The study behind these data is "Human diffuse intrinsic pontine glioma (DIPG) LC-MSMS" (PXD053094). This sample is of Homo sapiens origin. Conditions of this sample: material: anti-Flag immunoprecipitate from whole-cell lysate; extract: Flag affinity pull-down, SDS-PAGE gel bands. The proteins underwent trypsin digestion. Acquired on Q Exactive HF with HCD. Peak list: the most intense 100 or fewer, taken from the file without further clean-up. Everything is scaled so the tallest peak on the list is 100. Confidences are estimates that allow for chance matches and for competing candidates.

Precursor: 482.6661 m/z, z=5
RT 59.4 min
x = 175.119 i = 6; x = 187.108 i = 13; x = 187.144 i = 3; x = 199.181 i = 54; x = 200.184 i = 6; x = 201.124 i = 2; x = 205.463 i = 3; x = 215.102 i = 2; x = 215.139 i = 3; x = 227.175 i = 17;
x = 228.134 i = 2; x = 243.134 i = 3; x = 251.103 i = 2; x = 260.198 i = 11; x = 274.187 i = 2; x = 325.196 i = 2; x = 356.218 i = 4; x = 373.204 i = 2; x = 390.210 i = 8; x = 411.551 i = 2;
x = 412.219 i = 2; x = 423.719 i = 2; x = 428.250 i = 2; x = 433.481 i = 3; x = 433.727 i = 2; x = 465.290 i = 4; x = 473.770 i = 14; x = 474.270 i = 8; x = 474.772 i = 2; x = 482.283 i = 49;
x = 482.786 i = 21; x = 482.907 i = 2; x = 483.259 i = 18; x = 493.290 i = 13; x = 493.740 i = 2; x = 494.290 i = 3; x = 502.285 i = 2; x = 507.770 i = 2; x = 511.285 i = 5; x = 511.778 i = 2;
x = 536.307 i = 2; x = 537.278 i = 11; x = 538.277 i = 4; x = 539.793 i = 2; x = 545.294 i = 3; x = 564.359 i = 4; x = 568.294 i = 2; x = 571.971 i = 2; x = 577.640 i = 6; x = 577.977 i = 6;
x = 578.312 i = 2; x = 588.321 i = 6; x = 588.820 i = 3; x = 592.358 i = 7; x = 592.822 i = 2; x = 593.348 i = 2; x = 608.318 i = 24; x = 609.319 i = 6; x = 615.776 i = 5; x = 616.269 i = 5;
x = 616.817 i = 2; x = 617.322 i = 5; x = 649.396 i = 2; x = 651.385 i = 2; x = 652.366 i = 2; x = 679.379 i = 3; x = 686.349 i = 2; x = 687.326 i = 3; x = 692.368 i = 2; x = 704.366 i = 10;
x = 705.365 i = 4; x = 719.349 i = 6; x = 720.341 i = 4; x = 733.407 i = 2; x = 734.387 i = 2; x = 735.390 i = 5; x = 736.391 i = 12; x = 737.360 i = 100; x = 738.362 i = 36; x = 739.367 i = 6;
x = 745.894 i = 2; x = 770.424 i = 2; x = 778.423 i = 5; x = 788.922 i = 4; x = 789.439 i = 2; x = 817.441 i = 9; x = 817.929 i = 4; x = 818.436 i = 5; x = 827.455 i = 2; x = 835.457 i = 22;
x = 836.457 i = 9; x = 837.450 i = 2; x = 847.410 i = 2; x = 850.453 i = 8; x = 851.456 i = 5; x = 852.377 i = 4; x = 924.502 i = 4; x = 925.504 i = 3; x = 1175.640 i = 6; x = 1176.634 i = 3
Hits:
  RPAPAVSPGSWKPGPPGSPRPWK: firm
PTMs: none
Calculated mass: 2408.2866 Da
Precursor mass error: +3.1 ppm
Share of listed intensity explained: 16%
Backbone bonds with an ion: 13 of 22
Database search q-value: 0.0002
Protein: Chromosome alignment-maintaining phosphoprotein 1 (CHAMP1, Q96JM3)
Position in protein: 302-324
Neutral mass: 2408.294 Da
Order taken from the database: R1-A3, P4-A5, S10-W11, S18-K23
Explained peaks: 770.424 is y6 | 827.455 is y7 | 924.502 is y8 | 511.285 is y9^2+ | 539.793 is y10^2+ | 1175.640 is y11 | 588.321 is y11^2+ | 652.366 is y12^2+ | 788.922 is y14^2+ | 817.441 is y15^2+ | 545.294 is y15^3+ | 577.640 is y16^3+ | 325.196 is b3 | 493.290 is b5 | 592.358 is b6 | 679.379 is b7 | 502.285 is y9-H2O^2+ | 736.391 is y13-H2O^2+ | 686.349 is b14-NH3^2+ | 734.387 is b15-H2O^2+ | 564.359 is a6 | 494.290 is b5 iso1 | 577.977 is y16^3+ iso1 | 578.312 is y16^3+ iso2 | 588.820 is y11^2+ iso1 | 925.504 is y8 iso1 | 1176.634 is y11 iso1